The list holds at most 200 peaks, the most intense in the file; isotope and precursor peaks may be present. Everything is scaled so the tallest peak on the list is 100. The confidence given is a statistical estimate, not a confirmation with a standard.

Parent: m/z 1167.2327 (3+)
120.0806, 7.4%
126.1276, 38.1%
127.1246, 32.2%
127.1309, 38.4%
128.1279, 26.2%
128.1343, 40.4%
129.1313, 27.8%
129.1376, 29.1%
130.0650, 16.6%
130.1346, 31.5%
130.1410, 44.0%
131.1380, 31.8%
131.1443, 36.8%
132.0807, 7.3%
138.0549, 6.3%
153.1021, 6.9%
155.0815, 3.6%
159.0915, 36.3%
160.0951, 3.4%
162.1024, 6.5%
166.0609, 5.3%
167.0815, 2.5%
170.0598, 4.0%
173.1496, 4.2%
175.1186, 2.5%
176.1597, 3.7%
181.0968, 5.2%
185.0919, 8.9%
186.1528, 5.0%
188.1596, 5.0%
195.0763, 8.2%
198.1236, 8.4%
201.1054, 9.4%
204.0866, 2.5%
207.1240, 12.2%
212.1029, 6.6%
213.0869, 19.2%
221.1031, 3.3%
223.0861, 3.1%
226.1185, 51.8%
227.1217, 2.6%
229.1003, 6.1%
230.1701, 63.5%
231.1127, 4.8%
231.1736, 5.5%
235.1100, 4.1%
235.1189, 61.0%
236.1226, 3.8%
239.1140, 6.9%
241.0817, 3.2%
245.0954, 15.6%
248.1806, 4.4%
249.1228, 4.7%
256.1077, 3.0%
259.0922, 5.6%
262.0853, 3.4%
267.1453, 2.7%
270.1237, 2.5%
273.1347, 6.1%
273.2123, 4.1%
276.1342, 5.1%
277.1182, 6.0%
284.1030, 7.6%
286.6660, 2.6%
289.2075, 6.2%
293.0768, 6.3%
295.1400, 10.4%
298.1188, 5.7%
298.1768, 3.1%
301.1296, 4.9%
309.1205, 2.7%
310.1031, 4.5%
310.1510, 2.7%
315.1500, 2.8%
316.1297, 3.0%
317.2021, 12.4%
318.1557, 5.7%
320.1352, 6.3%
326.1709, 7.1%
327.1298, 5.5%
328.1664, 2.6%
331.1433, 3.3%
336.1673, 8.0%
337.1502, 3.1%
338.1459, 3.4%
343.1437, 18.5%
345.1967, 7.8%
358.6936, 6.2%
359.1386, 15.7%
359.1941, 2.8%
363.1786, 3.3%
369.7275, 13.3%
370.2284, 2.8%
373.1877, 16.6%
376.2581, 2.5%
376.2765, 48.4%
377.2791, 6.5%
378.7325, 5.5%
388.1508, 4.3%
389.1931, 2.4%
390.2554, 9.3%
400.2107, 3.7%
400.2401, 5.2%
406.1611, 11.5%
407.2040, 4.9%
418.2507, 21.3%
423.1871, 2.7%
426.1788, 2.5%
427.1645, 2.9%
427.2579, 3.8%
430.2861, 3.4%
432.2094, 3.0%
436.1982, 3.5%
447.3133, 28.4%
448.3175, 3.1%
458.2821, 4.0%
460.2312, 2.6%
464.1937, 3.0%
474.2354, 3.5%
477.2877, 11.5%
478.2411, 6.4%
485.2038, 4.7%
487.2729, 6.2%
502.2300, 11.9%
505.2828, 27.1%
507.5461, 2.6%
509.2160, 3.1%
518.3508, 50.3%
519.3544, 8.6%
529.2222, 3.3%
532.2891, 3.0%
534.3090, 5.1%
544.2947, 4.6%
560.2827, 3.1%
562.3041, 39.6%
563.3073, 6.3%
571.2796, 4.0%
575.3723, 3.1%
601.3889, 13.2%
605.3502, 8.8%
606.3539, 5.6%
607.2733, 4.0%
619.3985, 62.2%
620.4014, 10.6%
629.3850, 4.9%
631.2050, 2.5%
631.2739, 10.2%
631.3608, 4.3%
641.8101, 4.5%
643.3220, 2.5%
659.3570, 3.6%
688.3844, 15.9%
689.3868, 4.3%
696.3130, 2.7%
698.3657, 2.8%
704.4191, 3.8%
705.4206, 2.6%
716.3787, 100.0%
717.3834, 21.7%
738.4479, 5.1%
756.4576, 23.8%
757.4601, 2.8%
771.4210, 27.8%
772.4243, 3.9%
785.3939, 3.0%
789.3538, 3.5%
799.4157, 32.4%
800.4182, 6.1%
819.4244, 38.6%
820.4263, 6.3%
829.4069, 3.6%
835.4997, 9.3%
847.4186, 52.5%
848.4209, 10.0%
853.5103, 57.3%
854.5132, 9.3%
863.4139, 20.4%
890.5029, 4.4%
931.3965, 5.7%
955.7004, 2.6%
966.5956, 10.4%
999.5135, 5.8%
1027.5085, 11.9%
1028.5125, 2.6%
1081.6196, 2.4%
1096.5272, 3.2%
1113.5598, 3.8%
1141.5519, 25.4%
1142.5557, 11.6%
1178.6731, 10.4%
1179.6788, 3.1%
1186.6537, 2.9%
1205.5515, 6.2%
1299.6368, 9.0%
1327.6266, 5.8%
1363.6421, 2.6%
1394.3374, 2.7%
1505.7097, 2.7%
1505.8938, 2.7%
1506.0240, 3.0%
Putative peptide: (+229.16)-STSGPGMPM(+15.99)NWPQFEEWNPDLPHTAAK(+229.16)
Confidence: 80%
Alternatives: (+229.16)-STSGPGM(+15.99)PMNWPQFEEWNPDLPHTAAK(+229.16) (prob. 20%)
The site of the modification is ambiguous.
Protein's organism: Rattus norvegicus
Peak assignments for the first candidate: b6 716.3787; intact tag 230.1701; y4 619.3985; int PH 235.1189; y6 853.5103; b7 847.4186; int PQ 226.1185; y3 518.3508; y1 376.2765; reporter 130.1410; reporter 128.1343; b4 562.3041; a7 819.4244; reporter 127.1309; reporter 126.1276; reporter 131.1443; imm(W) 159.0915; reporter 127.1246; reporter 131.1380; reporter 130.1346; reporter 129.1376; y2 447.3133; reporter 129.1313; b3 505.2828; reporter 128.1279; b10-CH4SO 1141.5519; y5 756.4576; b6 iso1 717.3834; b2 418.2507; int PD 213.0869; int GPGM 343.1437; int PQF 373.1877; a6 688.3844; int PM(+15.99)N 359.1386; int PM(+15.99) 245.0954; y5-H2O^2 369.7275; y4-H2O 601.3889; b1 317.2021; int PH-CO 207.1240; int PQFE 502.2300; b9-CH4SO 1027.5085; b10-CH4SO iso1 1142.5557; int FEE 406.1611; a3 477.2877; y4 iso1 620.4014; y7 966.5956; y9 1178.6731; int PQFEE 631.2739; b7 iso1 848.4209; int MP-CO 201.1054; a2 390.2554; y6 iso1 854.5132; y6-H2O 835.4997; int PD-CO 185.0919; y3 iso1 519.3544; int PQ-CO 198.1236; int PHT 336.1673; imm(F) 120.0806; int PDL 326.1709; int HT 239.1140; int NP 212.1029; y1 iso1 377.2791; int PHTAA 478.2411; b4 iso1 563.3073; a7 iso1 820.4263; b10 1205.5515; b3-H2O 487.2729; a1 289.2075; int NW-CO 273.1347; int MP 229.1003; int FE 277.1182; b11-CH4SO 1327.6266; int EW-H2O 298.1188; int PHT-H2O 318.1557; int EE 259.0922; intact tag iso1 231.1736; y5^2 378.7325; int NPD 327.1298; b2-H2O 400.2401; a4 534.3090; int QF 276.1342; y5-H2O 738.4479; int NW 301.1296; int PHTA 407.2040; int FE-CO 249.1228; b4-H2O 544.2947; int FEE-H2O 388.1508; a6 iso1 689.3868; a5 631.3608; int PH iso1 236.1226; y6^2 427.2579; b5 659.3570; b7-H2O 829.4069; int GP 155.0815; imm(W) iso1 160.0951; int M(+15.99)N 262.0853; y2-NH3 430.2861; int HT-H2O 221.1031; int EE-H2O 241.0817; y2 iso1 448.3175; int PDLPH 560.2827; y9 iso1 1179.6788; int EW 316.1297; b6-H2O 698.3657; y5 iso1 757.4601; y5-H2O^2 iso1 370.2284; int HTA 310.1510; b9-CH4SO iso1 1028.5125; int PQ iso1 227.1217; y8 1081.6196

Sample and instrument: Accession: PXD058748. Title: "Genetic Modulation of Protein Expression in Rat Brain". Species sampled: Rattus norvegicus. Recorded for this sample: material: whole brain. Protease: trypsin. Fragment spectra were generated by HCD and measured on Orbitrap Fusion.